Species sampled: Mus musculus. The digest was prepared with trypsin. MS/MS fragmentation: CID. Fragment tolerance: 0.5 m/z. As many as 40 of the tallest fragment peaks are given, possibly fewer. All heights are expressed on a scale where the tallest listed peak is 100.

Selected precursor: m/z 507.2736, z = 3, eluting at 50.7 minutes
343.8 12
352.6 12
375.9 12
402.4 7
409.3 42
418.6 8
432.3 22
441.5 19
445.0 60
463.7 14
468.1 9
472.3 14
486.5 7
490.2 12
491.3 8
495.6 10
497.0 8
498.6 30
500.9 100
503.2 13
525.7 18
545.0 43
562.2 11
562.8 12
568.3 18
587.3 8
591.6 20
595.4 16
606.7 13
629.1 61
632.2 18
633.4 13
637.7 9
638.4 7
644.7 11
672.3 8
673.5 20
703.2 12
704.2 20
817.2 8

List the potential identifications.
(tmt)-SNTTAIAEAWAR
Probability correct: 99%

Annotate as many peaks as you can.
| m/z | ion |
|---|---|
| 432.3 | y3 |
| 503.2 | y4 |
| 632.2 | y5 |
| 703.2 | y6 |
| 704.2 | b5 |
| 817.2 | b6 |
| 409.3 | b6(2+) |
| 445.0 | b7(2+) |
| 545.0 | b9(2+) |
| 637.7 | b10(2+) |
| 673.5 | b11(2+) |

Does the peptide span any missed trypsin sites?
It has none.

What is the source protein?
Tubulin alpha-1A chain (Tuba1a, P68369), residues 379 to 390; the same sequence is also encoded elsewhere (other genes: 6).

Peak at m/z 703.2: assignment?
m/z 703.2 is identified as y6, representing the last 6 residues (AEAWAR), charge 1+.